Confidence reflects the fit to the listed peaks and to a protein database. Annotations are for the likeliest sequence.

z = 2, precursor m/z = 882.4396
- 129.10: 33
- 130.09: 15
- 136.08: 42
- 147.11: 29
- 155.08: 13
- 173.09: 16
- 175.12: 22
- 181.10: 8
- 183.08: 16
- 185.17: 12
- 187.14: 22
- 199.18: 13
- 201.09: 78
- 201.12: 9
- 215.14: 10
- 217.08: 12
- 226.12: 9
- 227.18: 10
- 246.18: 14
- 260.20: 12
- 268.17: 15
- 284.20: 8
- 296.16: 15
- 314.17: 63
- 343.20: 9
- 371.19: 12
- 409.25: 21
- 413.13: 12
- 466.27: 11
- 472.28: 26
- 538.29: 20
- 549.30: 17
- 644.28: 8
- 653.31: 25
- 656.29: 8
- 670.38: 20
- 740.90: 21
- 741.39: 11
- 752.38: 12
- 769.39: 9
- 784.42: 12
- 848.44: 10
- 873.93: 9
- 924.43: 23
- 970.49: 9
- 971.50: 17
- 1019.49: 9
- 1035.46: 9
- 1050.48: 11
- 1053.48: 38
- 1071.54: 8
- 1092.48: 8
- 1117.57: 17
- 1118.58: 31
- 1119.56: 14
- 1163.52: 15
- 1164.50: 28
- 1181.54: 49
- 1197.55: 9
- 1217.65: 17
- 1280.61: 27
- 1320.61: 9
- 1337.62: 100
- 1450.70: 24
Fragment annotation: {"y1-H2O": 129.10, "y1-NH3": 130.09, "imm. Y": 136.08, "y1": 147.11, "a2": 173.09, "b2-H2O": 183.08, "int(LL-CO)": 199.18, "b2": 201.09, "int(LL)": 227.18, "y2": 246.18, "int(LLG)": 284.20, "b3-H2O": 296.16, "b3": 314.17, "y3": 409.25, "b5-H2O": 466.27, "y4": 538.29, "y5": 653.31, "y6": 752.38, "prec-NH3++": 873.93, "y7": 924.43, "y8-H2O": 1035.46, "y8": 1053.48, "y9-H2O": 1163.52, "y9-NH3": 1164.50, "y9": 1181.54, "y10": 1280.61, "y11": 1337.62, "y12": 1450.70}
Candidates, best first:
  EALLGVQED[+57.0215]VDEYVK - 85%
Modified residues: carbamidomethylation on D9; Molecular formula: C77H122N18O29; Mass error: +1.2 ppm; Matched intensity: 62%; Bonds covered: 13 of 14; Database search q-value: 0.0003; Protein match: Reticulocalbin-2 (RCN2, Q14257); Stretches of unproven order: E1-A2

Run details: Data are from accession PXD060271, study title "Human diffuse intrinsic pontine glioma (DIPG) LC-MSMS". Species sampled: Homo sapiens. Sample details: material: cells; extract: anti-Flag immunoprecipitation. The proteins underwent trypsin digestion. Measured on Q Exactive HF (HCD).